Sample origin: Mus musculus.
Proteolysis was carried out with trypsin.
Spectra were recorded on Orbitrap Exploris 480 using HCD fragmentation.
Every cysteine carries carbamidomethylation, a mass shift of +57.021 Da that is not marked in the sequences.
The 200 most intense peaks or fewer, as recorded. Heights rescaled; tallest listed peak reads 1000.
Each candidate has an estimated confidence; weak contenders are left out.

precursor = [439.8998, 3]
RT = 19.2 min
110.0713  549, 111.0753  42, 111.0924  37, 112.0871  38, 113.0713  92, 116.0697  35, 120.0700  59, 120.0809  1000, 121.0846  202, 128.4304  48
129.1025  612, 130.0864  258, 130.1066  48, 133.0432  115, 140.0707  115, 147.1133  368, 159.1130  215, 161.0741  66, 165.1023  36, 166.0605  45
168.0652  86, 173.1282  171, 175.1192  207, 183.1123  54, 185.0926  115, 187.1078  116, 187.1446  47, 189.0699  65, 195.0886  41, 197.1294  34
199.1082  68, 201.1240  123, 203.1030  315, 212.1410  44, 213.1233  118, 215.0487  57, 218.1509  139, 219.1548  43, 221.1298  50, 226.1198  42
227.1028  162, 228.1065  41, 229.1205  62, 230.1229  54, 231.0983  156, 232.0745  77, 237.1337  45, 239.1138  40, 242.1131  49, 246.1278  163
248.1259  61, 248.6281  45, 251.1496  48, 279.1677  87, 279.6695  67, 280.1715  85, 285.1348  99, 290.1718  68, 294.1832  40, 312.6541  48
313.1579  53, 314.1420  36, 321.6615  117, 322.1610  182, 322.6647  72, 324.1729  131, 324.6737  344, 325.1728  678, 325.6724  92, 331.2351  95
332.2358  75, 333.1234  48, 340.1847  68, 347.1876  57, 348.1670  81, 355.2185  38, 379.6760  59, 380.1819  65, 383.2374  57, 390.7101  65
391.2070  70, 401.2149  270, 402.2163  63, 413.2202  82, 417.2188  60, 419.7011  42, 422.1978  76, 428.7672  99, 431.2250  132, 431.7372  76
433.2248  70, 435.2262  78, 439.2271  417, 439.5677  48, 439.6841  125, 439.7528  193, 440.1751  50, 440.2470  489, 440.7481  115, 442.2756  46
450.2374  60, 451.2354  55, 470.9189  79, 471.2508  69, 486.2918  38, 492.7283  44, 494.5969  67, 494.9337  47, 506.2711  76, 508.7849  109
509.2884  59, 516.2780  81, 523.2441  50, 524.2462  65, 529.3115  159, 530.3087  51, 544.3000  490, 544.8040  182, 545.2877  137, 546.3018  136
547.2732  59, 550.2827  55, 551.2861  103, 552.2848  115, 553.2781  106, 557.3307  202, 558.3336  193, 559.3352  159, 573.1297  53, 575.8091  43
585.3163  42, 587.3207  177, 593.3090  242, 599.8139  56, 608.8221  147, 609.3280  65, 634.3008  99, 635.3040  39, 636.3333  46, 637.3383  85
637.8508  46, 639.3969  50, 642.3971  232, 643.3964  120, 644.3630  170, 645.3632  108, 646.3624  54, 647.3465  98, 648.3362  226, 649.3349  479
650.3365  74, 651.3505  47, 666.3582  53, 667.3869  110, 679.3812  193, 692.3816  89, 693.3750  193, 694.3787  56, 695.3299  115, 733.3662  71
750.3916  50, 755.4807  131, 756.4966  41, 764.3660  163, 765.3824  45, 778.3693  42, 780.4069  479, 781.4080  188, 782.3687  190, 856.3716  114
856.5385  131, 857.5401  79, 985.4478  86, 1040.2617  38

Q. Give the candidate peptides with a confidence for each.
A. TEACTILKPER [near certain, 99%]

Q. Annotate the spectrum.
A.
- 112.0871: imm. R-NH3
- 133.0432: imm. C(cam)
- 175.1192: y1
- 203.1030: a2
- 231.0983: b2
- 401.2149: y3
- 402.2163: y3 isotope
- 428.7672: y7++
- 450.2374: b8-H2O++
- 508.7849: y8++
- 509.2884: y8++ isotope
- 529.3115: y4
- 544.3000: y9++
- 544.8040: y9++ isotope
- 599.8139: y10-H2O++
- 608.8221: y10++
- 609.3280: y10++ isotope
- 642.3971: y5
- 643.3964: y5 isotope
- 755.4807: y6
- 856.5385: y7
- 857.5401: y7 isotope
Apparently also in the isolation window: FHHTFSPEIAK (3+, m/z 438.56): y1 147.1133, y2 218.1509, b2 285.1348, y3 331.2351, b3 422.1978, b4 523.2441, y5 557.3307, y6 644.3630